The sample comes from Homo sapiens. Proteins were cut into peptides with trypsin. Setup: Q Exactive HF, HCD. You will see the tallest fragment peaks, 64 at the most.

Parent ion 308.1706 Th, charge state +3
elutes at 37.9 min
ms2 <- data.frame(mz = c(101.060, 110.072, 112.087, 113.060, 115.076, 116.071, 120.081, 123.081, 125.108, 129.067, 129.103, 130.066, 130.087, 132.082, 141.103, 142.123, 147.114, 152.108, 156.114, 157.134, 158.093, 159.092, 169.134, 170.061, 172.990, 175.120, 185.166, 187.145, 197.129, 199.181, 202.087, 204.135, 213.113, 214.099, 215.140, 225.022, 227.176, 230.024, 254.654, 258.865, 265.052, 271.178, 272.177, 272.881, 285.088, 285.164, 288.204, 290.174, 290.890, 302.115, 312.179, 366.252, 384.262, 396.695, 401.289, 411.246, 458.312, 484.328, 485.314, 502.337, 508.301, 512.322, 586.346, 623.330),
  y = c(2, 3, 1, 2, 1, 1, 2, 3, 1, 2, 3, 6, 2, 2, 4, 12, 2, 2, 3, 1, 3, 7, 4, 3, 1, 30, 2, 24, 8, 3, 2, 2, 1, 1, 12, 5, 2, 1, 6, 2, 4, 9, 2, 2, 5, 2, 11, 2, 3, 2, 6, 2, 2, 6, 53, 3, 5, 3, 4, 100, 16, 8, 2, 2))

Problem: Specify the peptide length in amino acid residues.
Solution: Number of residues: 7.

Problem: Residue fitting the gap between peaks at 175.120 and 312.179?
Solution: Taking the difference yields 137.059, in agreement with histidine (H), residue mass 137.059.

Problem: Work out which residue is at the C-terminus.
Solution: R, that is, arginine.

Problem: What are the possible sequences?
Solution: IWDPVHR, 99%

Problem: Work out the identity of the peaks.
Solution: {"y1": 175.120, "y4": 508.301, "imm. W": 159.092, "y4^2+": 254.654, "y2": 312.179, "y6-NH3^2+": 396.695, "y3": 411.246, "y1-NH3": 158.093, "imm. H": 110.072, "a2": 272.177, "y5": 623.330, "imm. R-NH3": 112.087}

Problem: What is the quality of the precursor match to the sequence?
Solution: Theory gives m/z 308.1680; the error is then +8.5 ppm.